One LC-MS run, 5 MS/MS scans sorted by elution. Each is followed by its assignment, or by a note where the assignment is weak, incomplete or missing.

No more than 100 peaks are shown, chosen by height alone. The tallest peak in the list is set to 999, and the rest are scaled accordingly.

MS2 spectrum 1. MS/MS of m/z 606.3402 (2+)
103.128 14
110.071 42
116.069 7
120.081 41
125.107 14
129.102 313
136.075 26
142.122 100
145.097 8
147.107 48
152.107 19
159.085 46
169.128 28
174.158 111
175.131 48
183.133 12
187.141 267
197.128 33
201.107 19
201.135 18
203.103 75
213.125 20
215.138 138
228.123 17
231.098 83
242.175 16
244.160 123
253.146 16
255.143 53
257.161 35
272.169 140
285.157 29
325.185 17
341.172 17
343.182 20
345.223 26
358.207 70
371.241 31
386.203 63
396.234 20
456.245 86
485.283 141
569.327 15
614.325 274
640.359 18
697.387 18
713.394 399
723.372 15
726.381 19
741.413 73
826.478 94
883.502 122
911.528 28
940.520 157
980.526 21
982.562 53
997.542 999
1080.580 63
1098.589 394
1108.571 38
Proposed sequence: ITGGGLVENVPR [almost certain, 99%]
Mods: none | Monoisotopic mass: 1210.6670 Da | Matched intensity: 65% | Backbone bonds with an ion: 9 of 11
Interpreted peaks: y10 997.542; y6 713.394; y11 1098.589; y5 614.325; a2 187.141; y4 485.283; y2 272.169; b2 215.138; y8 883.502; y7 826.478; int. LVEN 456.245; a5 358.207; b5 386.203; y11-H2O 1080.580; y2-NH3 255.143; b2-H2O 197.128; y3 371.241; int. GGGL 285.157

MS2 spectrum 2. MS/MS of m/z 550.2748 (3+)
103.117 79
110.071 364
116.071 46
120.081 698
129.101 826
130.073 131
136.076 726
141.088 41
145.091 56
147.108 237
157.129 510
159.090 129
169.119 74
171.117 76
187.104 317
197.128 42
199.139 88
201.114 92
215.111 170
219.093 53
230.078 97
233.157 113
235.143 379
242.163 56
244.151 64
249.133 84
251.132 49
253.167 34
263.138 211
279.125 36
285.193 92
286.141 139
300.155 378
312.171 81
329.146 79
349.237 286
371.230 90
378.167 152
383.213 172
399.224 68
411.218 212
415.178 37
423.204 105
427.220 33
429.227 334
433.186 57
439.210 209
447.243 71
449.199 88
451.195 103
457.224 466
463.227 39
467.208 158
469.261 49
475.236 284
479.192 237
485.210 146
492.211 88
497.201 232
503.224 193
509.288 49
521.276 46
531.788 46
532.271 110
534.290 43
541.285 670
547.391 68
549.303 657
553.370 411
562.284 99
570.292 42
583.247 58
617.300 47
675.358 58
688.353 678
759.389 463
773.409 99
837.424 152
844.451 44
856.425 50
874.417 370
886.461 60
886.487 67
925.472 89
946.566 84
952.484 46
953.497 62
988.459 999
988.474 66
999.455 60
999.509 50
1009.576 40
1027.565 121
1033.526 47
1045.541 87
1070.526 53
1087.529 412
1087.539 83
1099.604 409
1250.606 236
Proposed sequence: no confident match

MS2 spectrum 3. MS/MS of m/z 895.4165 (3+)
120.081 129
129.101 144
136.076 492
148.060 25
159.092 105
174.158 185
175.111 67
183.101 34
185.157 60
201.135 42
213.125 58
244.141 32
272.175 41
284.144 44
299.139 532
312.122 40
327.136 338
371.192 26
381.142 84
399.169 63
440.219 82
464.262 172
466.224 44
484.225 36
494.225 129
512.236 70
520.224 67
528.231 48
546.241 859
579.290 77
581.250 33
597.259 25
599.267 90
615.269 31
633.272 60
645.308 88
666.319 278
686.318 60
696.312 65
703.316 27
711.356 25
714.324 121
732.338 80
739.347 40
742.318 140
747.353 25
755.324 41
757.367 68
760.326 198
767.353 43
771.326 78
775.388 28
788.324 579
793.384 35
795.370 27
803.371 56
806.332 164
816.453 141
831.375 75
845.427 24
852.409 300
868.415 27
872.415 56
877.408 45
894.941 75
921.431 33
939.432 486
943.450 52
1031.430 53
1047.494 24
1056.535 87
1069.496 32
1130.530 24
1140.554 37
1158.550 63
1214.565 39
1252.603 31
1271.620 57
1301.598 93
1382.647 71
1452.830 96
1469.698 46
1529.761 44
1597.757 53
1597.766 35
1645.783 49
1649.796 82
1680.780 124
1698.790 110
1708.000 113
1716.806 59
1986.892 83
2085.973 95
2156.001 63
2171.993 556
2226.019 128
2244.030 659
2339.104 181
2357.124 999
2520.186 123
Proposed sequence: YYLASVRPETSDSQFSWSDFAAR selected as M+1 [almost certain, 99%]
Mods: none | Monoisotopic mass: 2682.2350 Da | Matched intensity: 47% | Backbone bonds with an ion: 13 of 22
Interpreted peaks: y21 2357.124; y20 2244.030; a2 299.139; imm. Y 136.076; y8 939.432; b2 327.136; y7 852.409; y6 666.319; y21-H2O 2339.104; y4 464.262; imm. F 120.081; y20-H2O 2226.019; y22 2520.186; imm. W 159.092; y18 2085.973; y11 1301.598; y10-NH3²⁺ 599.267; y17 1986.892; b3 440.219; y5 579.290; b12 1382.647; y19-NH3 2156.001; b14 1597.757; b13 1469.698; y10 1214.565; y8-H2O 921.431

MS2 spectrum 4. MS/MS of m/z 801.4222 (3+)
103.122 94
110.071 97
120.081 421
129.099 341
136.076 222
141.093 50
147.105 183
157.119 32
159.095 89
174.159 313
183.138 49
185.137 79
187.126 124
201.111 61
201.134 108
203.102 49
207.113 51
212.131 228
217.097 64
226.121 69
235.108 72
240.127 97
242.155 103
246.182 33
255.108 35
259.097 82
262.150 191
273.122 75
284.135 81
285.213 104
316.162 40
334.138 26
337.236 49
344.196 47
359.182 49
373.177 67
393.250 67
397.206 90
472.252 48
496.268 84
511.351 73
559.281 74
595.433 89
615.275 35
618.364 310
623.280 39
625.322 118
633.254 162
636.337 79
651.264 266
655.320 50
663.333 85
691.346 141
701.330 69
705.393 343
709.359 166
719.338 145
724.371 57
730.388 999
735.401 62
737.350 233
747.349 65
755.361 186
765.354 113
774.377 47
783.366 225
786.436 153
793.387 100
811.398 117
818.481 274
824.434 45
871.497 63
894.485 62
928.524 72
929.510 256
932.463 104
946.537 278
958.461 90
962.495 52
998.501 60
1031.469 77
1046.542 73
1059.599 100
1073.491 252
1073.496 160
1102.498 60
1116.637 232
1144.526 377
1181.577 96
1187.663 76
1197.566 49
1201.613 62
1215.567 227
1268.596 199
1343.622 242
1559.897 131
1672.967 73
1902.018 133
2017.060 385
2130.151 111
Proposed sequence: LGDTHSSIFDAAAGIQLSPQFVK [highly likely, 90%]
Mods: none | Monoisotopic mass: 2401.2278 Da | Matched intensity: 32% | Backbone bonds with an ion: 13 of 22
Interpreted peaks: imm. F 120.081; b11 1144.526; y6 705.393; y5 618.364; y8 946.537; y7 818.481; y8-NH3 929.510; b10 1073.491; b14 1343.622; y10 1116.637; b12 1215.567; b13-H2O 1268.596; b8 811.398; b19-H2O²⁺ 932.463; b8-H2O 793.387; imm. H 110.071; b9 958.461; y8-H2O 928.524; y3 393.250; b12-H2O 1197.566; y6-H2O²⁺ 344.196; y2 246.182; int. FDA 334.138

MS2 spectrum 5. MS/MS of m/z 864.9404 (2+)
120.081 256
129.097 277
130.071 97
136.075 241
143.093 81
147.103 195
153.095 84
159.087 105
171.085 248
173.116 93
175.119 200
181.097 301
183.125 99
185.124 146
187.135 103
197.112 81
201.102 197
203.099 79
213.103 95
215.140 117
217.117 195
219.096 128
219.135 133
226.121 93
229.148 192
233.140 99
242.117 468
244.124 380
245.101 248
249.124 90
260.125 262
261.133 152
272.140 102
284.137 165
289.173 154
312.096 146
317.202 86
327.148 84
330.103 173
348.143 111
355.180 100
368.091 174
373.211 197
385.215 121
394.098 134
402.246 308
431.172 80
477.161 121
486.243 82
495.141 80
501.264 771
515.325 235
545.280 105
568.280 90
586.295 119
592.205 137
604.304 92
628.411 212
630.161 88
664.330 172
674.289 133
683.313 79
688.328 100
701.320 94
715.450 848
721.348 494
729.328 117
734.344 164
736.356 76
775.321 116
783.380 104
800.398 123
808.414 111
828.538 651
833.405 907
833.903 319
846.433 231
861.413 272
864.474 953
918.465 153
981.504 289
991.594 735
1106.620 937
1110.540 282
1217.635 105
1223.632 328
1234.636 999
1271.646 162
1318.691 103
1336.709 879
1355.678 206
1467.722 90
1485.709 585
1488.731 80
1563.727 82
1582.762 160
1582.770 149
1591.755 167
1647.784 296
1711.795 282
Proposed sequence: STALMLEFLGYPDAAK selected as M+2 [almost certain, 99%]
Mods: none | Monoisotopic mass: 1725.8648 Da | Matched intensity: 17% | Backbone bonds with an ion: 8 of 15
Interpreted peaks: y5 501.264; y7 721.348; b3-H2O 242.117; y11 1223.632; y9 981.504; y10 1110.540; b3 260.125; imm. F 120.081; imm. Y 136.075; b4 373.211; y6 664.330; b5-H2O 486.243

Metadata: Protease for the digest: trypsin.